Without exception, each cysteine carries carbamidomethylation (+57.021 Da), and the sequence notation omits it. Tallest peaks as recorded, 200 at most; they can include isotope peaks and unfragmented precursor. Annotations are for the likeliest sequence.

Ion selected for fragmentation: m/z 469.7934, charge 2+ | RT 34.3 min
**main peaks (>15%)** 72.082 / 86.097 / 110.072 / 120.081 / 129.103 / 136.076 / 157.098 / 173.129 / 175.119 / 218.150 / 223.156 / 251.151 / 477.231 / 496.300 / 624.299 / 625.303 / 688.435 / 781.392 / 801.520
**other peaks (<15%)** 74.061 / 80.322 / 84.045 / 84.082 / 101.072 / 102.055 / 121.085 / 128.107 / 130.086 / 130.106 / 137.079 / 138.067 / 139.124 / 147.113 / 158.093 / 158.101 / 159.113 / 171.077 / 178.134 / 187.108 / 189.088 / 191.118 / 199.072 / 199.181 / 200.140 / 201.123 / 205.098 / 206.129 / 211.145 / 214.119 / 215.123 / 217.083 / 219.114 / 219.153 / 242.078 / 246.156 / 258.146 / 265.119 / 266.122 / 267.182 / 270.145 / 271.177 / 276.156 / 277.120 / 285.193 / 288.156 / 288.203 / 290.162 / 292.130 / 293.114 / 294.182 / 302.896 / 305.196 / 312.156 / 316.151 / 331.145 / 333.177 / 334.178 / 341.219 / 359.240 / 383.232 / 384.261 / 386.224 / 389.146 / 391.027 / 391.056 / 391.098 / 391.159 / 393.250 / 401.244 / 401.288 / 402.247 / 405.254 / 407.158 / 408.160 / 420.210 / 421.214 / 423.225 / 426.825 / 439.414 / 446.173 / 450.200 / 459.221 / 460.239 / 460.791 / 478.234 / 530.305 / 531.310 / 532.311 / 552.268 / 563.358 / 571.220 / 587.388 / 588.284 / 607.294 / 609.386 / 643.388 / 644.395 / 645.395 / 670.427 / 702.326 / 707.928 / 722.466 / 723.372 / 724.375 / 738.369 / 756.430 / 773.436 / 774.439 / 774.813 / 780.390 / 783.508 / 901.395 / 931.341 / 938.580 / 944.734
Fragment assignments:
175.119	y1 +R
288.203	y2 +L
401.288	y3 +L
587.388	y5 +SV
688.435	y6 +T
801.520	y7 +L
251.151	b2 +HL
158.093	y1-17
271.177	y2-17
384.261	y3-17
285.193	y5-18^2
670.427	y6-18
783.508	y7-18
223.156	a2
460.791	prec-18^2
938.580	prec
159.113	internal SV-28
171.077	internal TS-18
187.108	internal SV
189.088	internal TS
270.145	internal TSV-18
288.156	internal TSV
72.082	imm V
74.061	imm T
86.097	imm L/I
110.072	imm H
Sequences that fit: {"HLTSVLLR": "99%"}
Theoretical neutral mass: 937.5709 Da; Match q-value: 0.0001; Observed mass: 937.572 Da; Order not fixed by the main ion series: S4-V5
Likely interfering peptide: GVGVFGSDAK, charge 2, m/z 468.74; its peaks: y1 147.113, b2 157.098, b3 214.119, y2 218.150, y3 333.177, y4 420.210, y5 477.231, y6 624.299, y7 723.372, y8 780.390

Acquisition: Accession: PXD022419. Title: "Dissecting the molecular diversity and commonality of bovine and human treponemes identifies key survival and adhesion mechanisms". Conditions of this sample: organism: Treponema phagedenis; material: cell pellet. The digestion used trypsin. What were the spectra measured on? Q Exactive.